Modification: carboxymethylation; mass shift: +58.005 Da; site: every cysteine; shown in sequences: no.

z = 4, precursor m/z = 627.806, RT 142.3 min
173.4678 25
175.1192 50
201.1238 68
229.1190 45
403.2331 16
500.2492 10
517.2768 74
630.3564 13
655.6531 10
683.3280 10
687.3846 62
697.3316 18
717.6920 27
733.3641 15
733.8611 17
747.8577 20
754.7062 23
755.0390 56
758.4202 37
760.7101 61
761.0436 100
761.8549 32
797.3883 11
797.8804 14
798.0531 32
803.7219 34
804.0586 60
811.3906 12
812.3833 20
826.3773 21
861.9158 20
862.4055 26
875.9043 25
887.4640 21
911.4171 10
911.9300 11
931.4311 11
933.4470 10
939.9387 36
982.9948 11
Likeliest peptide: VEESVVNQGWITLQEAGINLDR and a calcium ion in place of two protons (+37.947 Da), position not fixed by the fragments
Chance of being right: 0.40
Observed mass: 2507.195 Da
Fragment assignments: 175.12 (y1), 201.12 (a2), 229.12 (b2), 403.23 (y3), 500.25 (y4-NH3), 517.28 (y4), 630.36 (y5), 687.38 (y6), 758.42 (y7), 812.38 (y14++), 933.45 (y16++), 982.99 (y17++)

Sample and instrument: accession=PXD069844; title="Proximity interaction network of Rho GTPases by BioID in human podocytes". Sample source (organism): Homo sapiens. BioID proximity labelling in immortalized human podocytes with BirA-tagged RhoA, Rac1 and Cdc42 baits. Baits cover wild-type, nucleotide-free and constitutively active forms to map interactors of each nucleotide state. Recorded for this sample: material: immortalized podocytes, streptavidin pulldown; treatment: BioID bait Cdc42; genotype: wild type. enzyme=trypsin. Note that the instrument was Orbitrap Fusion.